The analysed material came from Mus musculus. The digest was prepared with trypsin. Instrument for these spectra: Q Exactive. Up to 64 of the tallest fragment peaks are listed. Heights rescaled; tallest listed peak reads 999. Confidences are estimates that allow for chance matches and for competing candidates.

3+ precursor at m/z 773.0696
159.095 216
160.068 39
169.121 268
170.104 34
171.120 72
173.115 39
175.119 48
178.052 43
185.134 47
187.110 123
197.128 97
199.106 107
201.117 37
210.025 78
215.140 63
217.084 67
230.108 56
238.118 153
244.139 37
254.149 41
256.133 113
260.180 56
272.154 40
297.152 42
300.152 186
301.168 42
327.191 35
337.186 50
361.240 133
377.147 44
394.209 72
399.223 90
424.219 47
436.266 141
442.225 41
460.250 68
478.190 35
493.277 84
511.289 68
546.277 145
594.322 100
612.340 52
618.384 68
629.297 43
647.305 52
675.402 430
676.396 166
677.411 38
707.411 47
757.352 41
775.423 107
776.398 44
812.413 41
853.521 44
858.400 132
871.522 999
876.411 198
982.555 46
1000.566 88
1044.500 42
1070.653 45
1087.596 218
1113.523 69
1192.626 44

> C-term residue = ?
K = lysine.

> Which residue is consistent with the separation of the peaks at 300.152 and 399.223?
That is a gap of 99.071, so it matches valine (V) (residue mass 99.068).

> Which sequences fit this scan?
ADIVM(+15.99)TQTPASVSEPVGGTVTIK
Conf.: high

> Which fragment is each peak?
197.128	PV internal
199.106	TP internal
215.140	TI internal
254.149	PVG internal
300.152	b3
361.240	y3
377.147	M(+15.99)TQ internal
399.223	b4
436.266	y9++
442.225	PASVS internal
511.289	PVGGTV internal
618.384	y6
629.297	b6-H2O
647.305	b6
675.402	y7
757.352	b7-H2O
812.413	b8-CH4SO
858.400	b8-H2O
871.522	y9
876.411	b8
982.555	y10-H2O
1000.566	y10
1044.500	b10
1087.596	y11
1113.523	b11-H2O

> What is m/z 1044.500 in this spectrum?
That's b10 at m/z 1044.500, in other words the first 10 residues (ADIVMTQTPA), charge 1+.

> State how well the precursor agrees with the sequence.
Taking 773.0700 as the calculated m/z, the error equals -0.6 ppm.

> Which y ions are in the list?
y3, y6, y7, y9, y10 and y11.